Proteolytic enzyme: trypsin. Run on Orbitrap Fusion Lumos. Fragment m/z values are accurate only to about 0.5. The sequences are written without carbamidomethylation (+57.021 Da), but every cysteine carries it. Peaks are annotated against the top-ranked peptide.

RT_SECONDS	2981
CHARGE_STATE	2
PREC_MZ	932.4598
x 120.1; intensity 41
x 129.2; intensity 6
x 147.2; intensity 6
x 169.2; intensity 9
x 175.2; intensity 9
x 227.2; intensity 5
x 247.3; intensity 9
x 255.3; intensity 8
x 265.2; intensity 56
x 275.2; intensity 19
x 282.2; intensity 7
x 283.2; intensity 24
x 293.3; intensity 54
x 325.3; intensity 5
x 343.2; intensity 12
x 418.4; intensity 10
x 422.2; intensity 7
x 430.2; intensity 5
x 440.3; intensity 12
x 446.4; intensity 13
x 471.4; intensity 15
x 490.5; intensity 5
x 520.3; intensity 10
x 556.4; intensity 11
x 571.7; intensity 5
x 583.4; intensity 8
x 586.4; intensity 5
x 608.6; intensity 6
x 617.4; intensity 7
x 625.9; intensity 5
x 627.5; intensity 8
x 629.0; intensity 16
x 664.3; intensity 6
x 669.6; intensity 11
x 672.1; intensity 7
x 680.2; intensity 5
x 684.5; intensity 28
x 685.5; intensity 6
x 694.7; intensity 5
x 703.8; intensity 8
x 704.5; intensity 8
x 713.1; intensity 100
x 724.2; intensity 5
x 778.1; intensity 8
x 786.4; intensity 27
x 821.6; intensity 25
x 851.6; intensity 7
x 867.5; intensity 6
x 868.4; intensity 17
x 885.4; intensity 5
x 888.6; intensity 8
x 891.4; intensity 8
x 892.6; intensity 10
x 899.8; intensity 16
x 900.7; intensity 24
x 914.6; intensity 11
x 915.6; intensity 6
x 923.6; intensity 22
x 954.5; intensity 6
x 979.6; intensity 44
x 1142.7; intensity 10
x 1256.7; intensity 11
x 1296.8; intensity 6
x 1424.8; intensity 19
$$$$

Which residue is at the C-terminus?
That is lysine (K).

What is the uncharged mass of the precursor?
1862.905 Da, where the mass equals 2 times (m/z − 1.00728).

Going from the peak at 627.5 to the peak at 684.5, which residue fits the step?
Difference 57.0, in line with glycine (G) (residue mass 57.0).

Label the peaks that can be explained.
147.2 y1 +K
471.4 y4 +PNI
627.5 y5 +R
684.5 y6 +G
821.6 y7 +H
892.6 y8 +A
979.6 y9 +S
490.5 y9^2
1142.7 y10 +Y
1256.7 y11 +N
629.0 y11^2
664.3 y12^2 +A
1424.8 y13 +P
713.1 y13^2
786.4 y14^2 +F
293.3 b2 +EY
440.3 b3 +F
885.4 b7
129.2 y1-18
275.2 b2-18
422.2 b3-18
867.5 b7-18
868.4 b7-17
954.5 b8-18
265.2 a2
923.6 p-18^2
120.1 imm(F)
685.5 y6 M+1

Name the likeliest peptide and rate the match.
- EYFPANYSAHGRPNIK (confidence 99%)

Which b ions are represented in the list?
b2, b3 and b7.

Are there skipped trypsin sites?
There are none.

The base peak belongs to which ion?
The peak at m/z 713.1 is y13^2: the last 13 residues (PANYSAHGRPNIK), charge 2+.

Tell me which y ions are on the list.
y1, y4, y5, y6, y7, y8, y9, y10, y11, y12, y13 and y14.